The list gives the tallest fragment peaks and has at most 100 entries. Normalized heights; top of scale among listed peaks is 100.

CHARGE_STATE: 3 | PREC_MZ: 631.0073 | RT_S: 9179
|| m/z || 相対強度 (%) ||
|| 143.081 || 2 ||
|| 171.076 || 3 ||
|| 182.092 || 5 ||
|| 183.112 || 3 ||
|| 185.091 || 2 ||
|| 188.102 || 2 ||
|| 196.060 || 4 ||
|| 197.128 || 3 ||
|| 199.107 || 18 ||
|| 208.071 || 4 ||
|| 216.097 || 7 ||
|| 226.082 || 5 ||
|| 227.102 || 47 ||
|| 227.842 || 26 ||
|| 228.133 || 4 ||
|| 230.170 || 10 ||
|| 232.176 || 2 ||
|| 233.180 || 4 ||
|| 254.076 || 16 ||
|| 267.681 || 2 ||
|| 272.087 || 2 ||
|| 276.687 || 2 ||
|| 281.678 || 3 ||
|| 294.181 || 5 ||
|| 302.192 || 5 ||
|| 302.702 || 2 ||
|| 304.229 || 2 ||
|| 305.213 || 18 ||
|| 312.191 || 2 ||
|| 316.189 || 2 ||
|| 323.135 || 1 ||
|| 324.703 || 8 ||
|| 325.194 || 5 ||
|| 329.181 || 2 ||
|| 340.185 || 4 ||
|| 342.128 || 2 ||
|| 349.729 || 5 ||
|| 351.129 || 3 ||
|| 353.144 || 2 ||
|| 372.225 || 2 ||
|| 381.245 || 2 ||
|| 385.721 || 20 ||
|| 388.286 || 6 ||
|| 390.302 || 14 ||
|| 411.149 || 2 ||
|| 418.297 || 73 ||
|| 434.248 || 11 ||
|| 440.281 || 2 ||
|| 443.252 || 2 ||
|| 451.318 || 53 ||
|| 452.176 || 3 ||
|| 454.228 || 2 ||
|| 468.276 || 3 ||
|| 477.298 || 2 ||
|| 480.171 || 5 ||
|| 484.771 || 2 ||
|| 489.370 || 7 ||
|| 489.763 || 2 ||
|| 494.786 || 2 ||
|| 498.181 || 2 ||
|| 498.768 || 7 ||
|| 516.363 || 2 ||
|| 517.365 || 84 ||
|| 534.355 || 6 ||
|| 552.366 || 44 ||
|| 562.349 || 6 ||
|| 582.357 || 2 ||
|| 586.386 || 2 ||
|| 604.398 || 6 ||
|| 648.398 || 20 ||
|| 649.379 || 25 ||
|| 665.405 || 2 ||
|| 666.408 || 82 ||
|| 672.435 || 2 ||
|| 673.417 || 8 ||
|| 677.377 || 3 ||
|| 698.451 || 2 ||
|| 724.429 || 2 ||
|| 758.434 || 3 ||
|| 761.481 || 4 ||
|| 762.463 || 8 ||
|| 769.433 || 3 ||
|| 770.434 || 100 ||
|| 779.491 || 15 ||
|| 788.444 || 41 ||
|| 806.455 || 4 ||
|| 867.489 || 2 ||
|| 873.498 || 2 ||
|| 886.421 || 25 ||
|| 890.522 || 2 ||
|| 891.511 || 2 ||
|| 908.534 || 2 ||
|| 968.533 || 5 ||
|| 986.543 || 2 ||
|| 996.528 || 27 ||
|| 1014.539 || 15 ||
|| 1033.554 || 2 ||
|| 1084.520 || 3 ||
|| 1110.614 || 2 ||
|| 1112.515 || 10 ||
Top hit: [TMTpro]-LVSS[Phospho]DPEINTK[TMTpro]
Probability correct: 0.99
Chemical formula: C67[13C]14H138N15[15N]4O29P | Calculated mass: 1889.9997 Da | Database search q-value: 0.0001 | Taxon: Homo sapiens | Measured neutral mass: 1890.000 Da | Residues whose order the peaks leave open: S4-D5
What each peak is: 451.318 y1 +K[TMTpro], 552.366 y2 +T, 276.687 y2^2+, 666.408 y3 +N, 779.491 y4 +I, 908.534 y5 +E, 418.297 b1 +[TMTpro]-L, 517.365 b2 +V, 604.398 b3 +S, 886.421 b5 +S[Phospho]D, 1112.515 b7 +PE, 534.355 y2-H2O, 267.681 y2-H2O^2+, 648.398 y3-H2O, 649.379 y3-NH3, 324.703 y3-H2O^2+, 325.194 y3-NH3^2+, 761.481 y4-H2O, 762.463 y4-NH3, 381.245 y4-H2O^2+, 890.522 y5-H2O, 891.511 y5-NH3, 494.786 y6-NH3^2+, 586.386 b3-H2O, 673.417 b4-H3PO4, 788.444 b5-H3PO4, 1014.539 b7-H3PO4, 390.302 a1, 489.370 a2, 1084.520 a7, 188.102 internal NT-CO, 199.107 internal PE-CO, 216.097 internal NT, 227.102 internal PE, 228.133 internal IN, 329.181 internal INT, 340.185 internal PEI, 342.128 internal DPE, 454.228 internal PEIN, 305.213 whole tag

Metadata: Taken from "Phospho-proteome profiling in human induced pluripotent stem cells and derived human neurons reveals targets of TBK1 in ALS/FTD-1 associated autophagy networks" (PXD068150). Sample origin: Homo sapiens. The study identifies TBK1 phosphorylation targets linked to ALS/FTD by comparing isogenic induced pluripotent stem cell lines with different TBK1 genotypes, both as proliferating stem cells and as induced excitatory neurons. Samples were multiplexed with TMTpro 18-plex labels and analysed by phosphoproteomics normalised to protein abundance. Recorded for this sample: method: TMTpro 18-plex, Orbitrap HCD MS2. Digested with trypsin. Fragmentation | HCD.